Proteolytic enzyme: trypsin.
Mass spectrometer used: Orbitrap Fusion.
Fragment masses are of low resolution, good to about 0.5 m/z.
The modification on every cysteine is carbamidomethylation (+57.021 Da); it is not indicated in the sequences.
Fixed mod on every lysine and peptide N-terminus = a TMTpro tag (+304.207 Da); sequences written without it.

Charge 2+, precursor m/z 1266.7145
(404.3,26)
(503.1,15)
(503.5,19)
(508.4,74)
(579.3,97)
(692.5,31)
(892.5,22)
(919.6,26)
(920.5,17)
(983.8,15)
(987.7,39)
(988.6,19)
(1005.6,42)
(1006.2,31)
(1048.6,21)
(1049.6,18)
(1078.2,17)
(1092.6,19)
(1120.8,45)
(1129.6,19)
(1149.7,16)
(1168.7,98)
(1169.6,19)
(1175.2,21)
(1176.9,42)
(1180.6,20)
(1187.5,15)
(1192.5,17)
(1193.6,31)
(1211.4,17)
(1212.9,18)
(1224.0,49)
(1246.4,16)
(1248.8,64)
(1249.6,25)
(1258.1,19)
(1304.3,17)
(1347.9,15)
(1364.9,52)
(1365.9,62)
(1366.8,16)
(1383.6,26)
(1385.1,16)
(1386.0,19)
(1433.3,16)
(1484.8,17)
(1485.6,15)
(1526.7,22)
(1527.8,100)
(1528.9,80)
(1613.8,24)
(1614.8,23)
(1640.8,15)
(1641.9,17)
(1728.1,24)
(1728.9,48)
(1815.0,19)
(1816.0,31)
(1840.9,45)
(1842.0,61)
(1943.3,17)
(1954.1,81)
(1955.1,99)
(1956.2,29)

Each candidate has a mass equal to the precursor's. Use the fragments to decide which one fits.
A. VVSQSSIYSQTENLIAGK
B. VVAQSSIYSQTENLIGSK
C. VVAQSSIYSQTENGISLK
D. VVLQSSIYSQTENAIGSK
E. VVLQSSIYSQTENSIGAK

A fits best. Matched b and y fragment ions: 22 for A, 2 for B, 2 for C, 3 for D and 7 for E.

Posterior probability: 99%
Assignments: {"404.3": "b1", "508.4": "y2", "579.3": "y3", "692.5": "y4", "892.5": "b6", "919.6": "y6", "920.5": "y6 iso1", "987.7": "b7-H2O", "1005.6": "b7", "1048.6": "y7", "1049.6": "y7 iso1", "1149.7": "y8", "1168.7": "b8", "1169.6": "b8 iso1", "1364.9": "y10", "1383.6": "b10", "1484.8": "b11", "1485.6": "b11 iso1", "1527.8": "y11", "1528.9": "y11 iso1", "1613.8": "b12", "1614.8": "b12 iso1", "1728.1": "y13", "1815.0": "y14", "1840.9": "b14", "1842.0": "b14 iso1", "1954.1": "b15", "1955.1": "b15 iso1"}